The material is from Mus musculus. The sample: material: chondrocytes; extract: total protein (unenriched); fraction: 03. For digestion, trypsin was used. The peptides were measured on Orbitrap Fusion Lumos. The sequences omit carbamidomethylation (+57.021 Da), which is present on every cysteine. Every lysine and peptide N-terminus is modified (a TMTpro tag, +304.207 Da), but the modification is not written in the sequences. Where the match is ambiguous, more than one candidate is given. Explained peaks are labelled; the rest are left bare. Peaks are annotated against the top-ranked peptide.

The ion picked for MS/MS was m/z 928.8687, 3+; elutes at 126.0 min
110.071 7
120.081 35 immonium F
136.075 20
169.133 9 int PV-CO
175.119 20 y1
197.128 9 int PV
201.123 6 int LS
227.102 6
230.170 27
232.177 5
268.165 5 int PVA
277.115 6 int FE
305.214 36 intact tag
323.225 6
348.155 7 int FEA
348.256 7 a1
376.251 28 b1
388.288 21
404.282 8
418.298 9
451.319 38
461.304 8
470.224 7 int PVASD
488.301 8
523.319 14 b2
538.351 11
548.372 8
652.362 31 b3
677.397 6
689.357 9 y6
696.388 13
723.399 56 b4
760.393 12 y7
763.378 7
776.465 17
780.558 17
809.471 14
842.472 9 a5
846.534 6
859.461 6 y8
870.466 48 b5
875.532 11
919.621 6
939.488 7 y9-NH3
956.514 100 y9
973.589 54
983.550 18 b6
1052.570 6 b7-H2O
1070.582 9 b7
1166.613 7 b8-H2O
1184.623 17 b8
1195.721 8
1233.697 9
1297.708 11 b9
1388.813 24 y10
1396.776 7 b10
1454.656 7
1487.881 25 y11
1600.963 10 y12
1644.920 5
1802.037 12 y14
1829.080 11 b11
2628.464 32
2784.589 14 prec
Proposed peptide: AFEAFLSNIVKPVASDIQAR (99%)
PTMs: only the fixed ones
Precursor error: +0.4 ppm
Intensity explained: 62%
Organism: Mus musculus
Neutral mass: 2783.584 Da
Stretches of unproven order: S15-A19